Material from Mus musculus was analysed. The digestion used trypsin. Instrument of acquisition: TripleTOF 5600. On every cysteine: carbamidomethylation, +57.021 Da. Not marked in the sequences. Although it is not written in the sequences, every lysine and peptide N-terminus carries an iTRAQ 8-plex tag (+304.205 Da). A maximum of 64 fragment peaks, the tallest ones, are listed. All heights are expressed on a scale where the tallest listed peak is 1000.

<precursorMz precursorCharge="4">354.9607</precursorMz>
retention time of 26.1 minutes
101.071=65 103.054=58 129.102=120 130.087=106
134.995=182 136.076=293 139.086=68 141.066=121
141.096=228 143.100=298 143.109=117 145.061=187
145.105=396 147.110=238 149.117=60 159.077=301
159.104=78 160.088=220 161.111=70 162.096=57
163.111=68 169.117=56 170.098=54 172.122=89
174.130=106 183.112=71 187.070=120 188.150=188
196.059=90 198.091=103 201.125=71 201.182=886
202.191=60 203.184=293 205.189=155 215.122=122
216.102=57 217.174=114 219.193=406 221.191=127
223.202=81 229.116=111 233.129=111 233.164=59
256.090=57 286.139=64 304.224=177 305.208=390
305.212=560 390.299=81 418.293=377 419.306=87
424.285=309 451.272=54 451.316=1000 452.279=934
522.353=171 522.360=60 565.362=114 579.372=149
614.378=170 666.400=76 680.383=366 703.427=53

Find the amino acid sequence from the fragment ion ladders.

The precursor, m/z 354.9607 with charge state 4+, has neutral mass 1415.814 Da.

y ions: C-terminus first, starting mass water plus a proton (19.018):
y1 451.316: +432.298 = K(+304.21)
y2 522.353: +71.037 = A
y3 579.372: +57.019 = G
y4 666.400: +87.028 = S
How far from the last y ion to MH+? 750.42 = a gap, not read here

The b ions, taken from the N-terminus, build up from a proton (1.007):
b1 452.279: +451.272 = F with the terminal +304.21
b2 565.362: +113.083 = L/I
b3 680.383: +115.021 = D

Across the two ladders, b 680.383 to the complement of y 666.400: 71.05 = A

The peptide in the match is FLDASGAK, at 1415.823 Da by calculation. Note that the steps do not separate L from I.

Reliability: confident, 99%
Assigned peaks: 305.212 cleaved tag, 424.285 a(1), 451.316 y(1), 452.279 b(1), 522.353 y(2), 565.362 b(2), 579.372 y(3), 666.400 y(4), 680.383 b(3)